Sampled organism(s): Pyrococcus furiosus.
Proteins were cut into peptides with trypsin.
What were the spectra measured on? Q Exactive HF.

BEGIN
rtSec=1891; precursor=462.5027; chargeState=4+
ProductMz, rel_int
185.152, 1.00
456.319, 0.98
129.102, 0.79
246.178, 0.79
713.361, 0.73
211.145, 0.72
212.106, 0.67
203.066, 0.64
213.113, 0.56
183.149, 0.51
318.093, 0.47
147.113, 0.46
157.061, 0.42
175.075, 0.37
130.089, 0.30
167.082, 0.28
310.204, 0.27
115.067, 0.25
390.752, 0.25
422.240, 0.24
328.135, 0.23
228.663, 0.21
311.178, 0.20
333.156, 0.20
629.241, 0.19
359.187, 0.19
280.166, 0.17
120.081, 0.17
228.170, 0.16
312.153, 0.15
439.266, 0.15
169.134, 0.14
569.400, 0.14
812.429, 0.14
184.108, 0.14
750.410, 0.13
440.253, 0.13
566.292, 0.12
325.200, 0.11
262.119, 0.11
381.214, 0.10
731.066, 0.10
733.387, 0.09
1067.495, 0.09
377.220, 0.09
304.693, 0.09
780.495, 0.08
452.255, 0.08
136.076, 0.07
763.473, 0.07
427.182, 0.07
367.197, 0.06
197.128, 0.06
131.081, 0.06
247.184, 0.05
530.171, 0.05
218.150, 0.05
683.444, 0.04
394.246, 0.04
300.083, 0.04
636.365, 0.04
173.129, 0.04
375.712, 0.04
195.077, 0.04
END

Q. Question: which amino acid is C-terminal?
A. That is lysine (K).

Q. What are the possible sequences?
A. SDDPDVKPVNPNIPIVK
P(correct): 99%

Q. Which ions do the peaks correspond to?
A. 129.10 [y1-H2O+], 130.09 [y1-NH3+], 147.11 [y1+], 203.07 [b2+], 228.17 [y2-H2O+], 228.66 [y4++], 246.18 [y2+], 300.08 [b3-H2O+], 312.15 [internal PDV], 318.09 [b3+], 390.75 [y7++], 422.24 [internal PNIP], 427.18 [internal DPDV], 439.27 [y8-NH3++], 440.25 [internal PDVK], 456.32 [y4+], 530.17 [b5+], 569.40 [y5+], 629.24 [b6+], 683.44 [y6+], 763.47 [y7-NH3+], 780.50 [y7+], 1067.50 [b10+]

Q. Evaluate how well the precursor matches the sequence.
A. Calc. m/z 462.5032, error -1.0 ppm.